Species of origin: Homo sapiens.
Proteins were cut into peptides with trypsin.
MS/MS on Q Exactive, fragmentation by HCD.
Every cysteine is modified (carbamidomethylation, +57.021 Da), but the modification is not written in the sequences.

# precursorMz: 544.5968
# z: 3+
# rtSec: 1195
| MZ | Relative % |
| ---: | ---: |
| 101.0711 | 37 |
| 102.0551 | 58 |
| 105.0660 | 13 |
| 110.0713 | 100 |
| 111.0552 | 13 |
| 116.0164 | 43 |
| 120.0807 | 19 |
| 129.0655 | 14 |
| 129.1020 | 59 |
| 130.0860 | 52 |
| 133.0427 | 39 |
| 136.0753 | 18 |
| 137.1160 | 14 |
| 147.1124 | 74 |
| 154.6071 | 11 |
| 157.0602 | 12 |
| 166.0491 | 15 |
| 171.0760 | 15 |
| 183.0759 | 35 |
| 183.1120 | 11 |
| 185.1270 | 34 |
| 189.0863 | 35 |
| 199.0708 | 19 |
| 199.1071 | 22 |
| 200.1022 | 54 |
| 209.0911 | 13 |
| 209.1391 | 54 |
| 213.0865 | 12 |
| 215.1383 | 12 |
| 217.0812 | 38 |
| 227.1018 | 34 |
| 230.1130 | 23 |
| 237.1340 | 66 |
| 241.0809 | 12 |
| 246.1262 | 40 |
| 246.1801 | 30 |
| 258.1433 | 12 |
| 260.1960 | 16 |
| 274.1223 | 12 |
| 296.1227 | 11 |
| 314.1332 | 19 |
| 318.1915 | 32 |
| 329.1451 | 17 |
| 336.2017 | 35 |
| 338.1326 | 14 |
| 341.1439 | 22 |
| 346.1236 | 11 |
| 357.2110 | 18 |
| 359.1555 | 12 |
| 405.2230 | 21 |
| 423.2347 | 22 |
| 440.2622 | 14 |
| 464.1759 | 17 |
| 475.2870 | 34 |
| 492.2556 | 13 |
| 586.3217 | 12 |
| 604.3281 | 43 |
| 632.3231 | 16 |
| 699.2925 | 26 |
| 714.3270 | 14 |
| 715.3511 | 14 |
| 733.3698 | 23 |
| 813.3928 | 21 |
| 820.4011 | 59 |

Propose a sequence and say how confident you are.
{"AQEPESGLSEETQVK": "almost certain"}

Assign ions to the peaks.
101.07 -> imm. Q; 102.06 -> imm. E; 129.10 -> y1-H2O; 130.09 -> y1-NH3; 147.11 -> y1; 183.08 -> b2-NH3; 200.10 -> b2; 246.18 -> y2; 258.14 -> SGL internal; 296.12 -> PES-H2O internal; 314.13 -> PES internal; 329.15 -> b3; 341.14 -> ETQ-H2O internal; 346.12 -> SEE internal; 357.21 -> y3-NH3; 359.16 -> ETQ internal; 475.29 -> y4; 586.32 -> y5-H2O; 604.33 -> y5; 699.29 -> b7; 733.37 -> y6; 820.40 -> y7

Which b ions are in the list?
b2, b3 and b7.